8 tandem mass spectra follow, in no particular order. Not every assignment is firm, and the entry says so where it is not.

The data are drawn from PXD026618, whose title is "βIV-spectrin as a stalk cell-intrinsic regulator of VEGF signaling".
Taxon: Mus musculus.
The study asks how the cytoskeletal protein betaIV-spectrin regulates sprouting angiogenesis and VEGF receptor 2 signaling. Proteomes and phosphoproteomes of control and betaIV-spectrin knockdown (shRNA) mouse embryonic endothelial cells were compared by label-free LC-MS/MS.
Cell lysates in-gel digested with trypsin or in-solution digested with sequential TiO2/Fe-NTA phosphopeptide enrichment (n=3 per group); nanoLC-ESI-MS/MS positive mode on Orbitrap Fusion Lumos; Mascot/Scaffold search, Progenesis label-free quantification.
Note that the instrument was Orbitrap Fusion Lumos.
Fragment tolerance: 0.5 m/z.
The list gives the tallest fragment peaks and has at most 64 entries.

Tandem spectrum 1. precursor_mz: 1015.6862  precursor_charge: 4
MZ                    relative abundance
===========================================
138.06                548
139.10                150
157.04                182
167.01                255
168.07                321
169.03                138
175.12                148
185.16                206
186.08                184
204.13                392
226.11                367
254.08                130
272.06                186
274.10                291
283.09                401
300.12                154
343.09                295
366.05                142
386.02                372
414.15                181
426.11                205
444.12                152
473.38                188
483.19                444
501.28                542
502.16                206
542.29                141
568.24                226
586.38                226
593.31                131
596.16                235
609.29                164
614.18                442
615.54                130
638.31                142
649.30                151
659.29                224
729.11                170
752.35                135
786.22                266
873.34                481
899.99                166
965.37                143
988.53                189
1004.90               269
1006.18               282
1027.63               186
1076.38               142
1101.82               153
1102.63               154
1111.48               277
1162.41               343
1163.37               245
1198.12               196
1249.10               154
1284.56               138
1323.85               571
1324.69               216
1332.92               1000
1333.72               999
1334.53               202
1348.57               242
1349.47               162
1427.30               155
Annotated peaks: no ion series assigned
Proposed peptide: unidentified
Observed mass: 4058.716 Da

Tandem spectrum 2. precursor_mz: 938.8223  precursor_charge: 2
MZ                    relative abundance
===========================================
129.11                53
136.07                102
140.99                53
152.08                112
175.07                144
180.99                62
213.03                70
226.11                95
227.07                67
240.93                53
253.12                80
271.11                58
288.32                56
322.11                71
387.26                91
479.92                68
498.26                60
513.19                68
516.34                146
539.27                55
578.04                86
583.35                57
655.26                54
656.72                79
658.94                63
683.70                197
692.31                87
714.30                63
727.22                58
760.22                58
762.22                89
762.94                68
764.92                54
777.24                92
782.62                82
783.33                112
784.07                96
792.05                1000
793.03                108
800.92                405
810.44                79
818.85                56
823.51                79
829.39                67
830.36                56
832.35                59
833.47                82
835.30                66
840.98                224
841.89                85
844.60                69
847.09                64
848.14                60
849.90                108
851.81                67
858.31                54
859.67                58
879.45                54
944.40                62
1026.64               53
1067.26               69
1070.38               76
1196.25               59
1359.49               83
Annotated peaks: no ion series assigned
Proposed peptide: unknown
Observed mass: 1875.630 Da

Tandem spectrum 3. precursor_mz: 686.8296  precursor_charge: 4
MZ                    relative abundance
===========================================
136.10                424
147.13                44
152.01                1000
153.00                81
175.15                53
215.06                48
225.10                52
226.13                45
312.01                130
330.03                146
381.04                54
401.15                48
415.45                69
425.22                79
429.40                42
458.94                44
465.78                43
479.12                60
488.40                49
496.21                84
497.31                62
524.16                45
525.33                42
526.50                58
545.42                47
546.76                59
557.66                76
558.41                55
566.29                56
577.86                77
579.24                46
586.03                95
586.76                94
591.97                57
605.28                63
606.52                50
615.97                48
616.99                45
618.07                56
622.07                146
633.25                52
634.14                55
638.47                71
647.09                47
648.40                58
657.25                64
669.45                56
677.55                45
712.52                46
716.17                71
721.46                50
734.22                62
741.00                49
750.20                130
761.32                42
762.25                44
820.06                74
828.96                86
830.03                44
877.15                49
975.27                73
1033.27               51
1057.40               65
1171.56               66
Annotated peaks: 175.15 (y1 +R); 425.22 (y3 +HL); 496.21 (y4 +A); 633.25 (y5 +H); 761.32 (y6 +Q); 1057.40 (y9 +PAQ); 1171.56 (y11 +GG); 586.03 (y11^2); 622.07 (y12^2 +A); 657.25 (y13^2 +A); 721.46 (y15^2 +AG); 828.96 (y18^2 +GTG); 225.10 (b2 +SH); 312.01 (b3 +S); 647.09 (b6 +S(ph)PA); 734.22 (b7 +S); 975.27 (b9 +LQ); 381.04 (b4-H3PO4); 524.16 (b11-H3PO4^2)
Proposed peptide: SHSS(ph)PASLQLGTGAGAAGGPAQQHAHLR (very likely)
Organism: Mus musculus | Observed mass: 2743.289 Da

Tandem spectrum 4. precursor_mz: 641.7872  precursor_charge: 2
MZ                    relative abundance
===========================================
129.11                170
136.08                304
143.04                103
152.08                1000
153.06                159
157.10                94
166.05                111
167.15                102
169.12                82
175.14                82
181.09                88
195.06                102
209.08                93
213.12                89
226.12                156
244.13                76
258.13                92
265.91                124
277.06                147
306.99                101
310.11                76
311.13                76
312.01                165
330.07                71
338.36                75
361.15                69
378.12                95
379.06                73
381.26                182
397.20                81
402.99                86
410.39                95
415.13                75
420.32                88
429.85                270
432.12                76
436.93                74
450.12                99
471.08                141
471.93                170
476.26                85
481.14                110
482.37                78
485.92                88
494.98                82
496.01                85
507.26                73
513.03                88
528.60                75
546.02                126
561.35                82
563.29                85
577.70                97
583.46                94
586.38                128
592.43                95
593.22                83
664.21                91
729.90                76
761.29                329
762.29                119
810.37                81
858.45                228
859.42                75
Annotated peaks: no ion series assigned
Proposed peptide: no confident match
Observed mass: 1281.560 Da

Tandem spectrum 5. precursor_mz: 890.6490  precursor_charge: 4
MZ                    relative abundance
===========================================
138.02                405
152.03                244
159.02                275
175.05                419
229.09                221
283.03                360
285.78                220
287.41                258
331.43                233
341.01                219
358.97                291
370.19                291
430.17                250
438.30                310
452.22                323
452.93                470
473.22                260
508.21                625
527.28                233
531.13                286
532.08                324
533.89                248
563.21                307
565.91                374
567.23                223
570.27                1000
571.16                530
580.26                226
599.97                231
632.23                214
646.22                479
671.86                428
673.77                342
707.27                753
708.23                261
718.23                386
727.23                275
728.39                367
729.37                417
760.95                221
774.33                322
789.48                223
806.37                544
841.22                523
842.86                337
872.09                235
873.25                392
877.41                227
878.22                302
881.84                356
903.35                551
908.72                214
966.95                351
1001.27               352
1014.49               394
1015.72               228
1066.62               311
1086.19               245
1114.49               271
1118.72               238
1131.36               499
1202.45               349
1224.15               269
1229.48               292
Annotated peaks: 175.05 (y1 +R); 473.22 (y4 +ALN); 570.27 (y5 +P); 285.78 (y5^2); 707.27 (y6 +H); 806.37 (y7 +V); 877.41 (y8 +A); 1014.49 (y9 +H); 671.86 (y12^2 +SLQ); 729.37 (y13^2 +D); 908.72 (y16^2 +DED); 1066.62 (y19^2 +SLD); 1001.27 (b8); 1114.49 (b9 +L); 1229.48 (b10 +D); 531.13 (b5-H3PO4); 646.22 (b6-H3PO4); 727.23 (b6-NH3); 774.33 (b7-H3PO4); 903.35 (b8-H3PO4); 452.22 (b8-H3PO4^2); 1131.36 (b10-H3PO4); 1202.45 (b11-H3PO4); 708.23 (y6+i)
Proposed peptide: RGTFS(ph)DQELDAQSLDDEDDSLQHAVHPALNR (toss-up); else RGT(ph)FSDQELDAQSLDDEDDSLQHAVHPALNR (toss-up)
Organism: Mus musculus | Observed mass: 3558.567 Da

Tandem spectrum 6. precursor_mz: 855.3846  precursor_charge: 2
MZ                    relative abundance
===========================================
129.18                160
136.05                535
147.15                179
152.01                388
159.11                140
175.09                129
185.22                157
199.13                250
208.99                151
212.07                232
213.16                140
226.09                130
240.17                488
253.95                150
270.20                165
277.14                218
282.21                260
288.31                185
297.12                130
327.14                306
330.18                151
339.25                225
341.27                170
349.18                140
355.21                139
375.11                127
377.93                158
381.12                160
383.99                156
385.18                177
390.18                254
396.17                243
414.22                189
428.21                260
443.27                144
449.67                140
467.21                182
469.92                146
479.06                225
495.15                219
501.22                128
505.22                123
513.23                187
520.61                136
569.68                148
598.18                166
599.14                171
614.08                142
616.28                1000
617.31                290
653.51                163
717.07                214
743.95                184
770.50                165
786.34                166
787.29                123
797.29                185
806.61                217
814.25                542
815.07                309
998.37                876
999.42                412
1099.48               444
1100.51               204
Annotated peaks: 147.15 (y1 +K); 390.18 (y3 +NE); 616.28 (y5 +PE); 814.25 (y7 +PT); 998.37 (y9 +PS); 1099.48 (y10 +T); 501.22 (y4-H2O); 598.18 (y5-H2O); 797.29 (y7-NH3); 240.17 (b3-H3PO4); 327.14 (b4-H3PO4); 414.22 (b5-H3PO4); 513.23 (b6-H3PO4); 806.61 (prec-H3PO4^2); 617.31 (y5+i); 815.07 (y7+i); 999.42 (y9+i); 1100.51 (y10+i)
Proposed peptide: GS(ph)LSSVTPSPTPENEK (toss-up); else GSLS(ph)SVTPSPTPENEK (long shot); else GSLSS(ph)VTPSPTPENEK (long shot)
Organism: Mus musculus | Observed mass: 1708.755 Da

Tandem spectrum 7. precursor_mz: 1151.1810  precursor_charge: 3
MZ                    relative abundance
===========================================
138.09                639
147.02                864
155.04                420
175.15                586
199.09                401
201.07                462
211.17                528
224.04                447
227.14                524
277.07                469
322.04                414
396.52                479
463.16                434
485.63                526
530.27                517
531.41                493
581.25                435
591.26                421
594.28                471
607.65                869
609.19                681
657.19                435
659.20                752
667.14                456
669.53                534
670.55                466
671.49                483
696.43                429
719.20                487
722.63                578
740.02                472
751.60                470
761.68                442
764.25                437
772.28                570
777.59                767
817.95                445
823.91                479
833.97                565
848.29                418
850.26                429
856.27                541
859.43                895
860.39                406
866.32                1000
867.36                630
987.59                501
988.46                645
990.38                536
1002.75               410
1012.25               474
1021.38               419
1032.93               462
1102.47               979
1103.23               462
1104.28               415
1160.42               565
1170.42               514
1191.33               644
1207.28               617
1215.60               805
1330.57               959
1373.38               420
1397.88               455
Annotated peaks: no ion series assigned
Proposed peptide: unidentified
Observed mass: 3450.521 Da

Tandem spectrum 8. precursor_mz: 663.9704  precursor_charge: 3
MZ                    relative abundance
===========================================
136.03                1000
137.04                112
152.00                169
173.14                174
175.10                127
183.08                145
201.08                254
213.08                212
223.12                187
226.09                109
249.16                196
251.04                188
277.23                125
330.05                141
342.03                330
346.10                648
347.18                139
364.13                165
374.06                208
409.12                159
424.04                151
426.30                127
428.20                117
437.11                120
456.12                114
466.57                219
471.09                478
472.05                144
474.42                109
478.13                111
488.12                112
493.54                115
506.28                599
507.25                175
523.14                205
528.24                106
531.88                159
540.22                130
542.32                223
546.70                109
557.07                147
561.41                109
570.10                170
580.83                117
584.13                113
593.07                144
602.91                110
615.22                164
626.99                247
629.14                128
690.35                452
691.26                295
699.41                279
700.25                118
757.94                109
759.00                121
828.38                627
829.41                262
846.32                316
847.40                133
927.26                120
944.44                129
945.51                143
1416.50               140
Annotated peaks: 175.10 (y1 +R); 409.12 (y3 +PH); 506.28 (y4 +P); 593.07 (y5 +S); 690.35 (y6 +P); 944.44 (y8 +SS(ph)); 1416.50 (y12); 201.08 (b2 +IS); 364.13 (b3 +Y); 474.42 (b8^2); 699.41 (b12^2); 945.51 (y9-H3PO4); 183.08 (b2-H2O); 173.14 (a2); 346.10 (b3-H2O or y6^2); 846.32 (y15-H3PO4^2 or y8-H3PO4); 136.03 (Y immonium); 507.25 (y4+i)
Proposed peptide: ISYIPDEEVSS(ph)PSPPHR (very likely); else ISYIPDEEVS(ph)SPSPPHR (long shot); else ISYIPDEEVSSPS(ph)PPHR (long shot)
Organism: Mus musculus | Observed mass: 1988.889 Da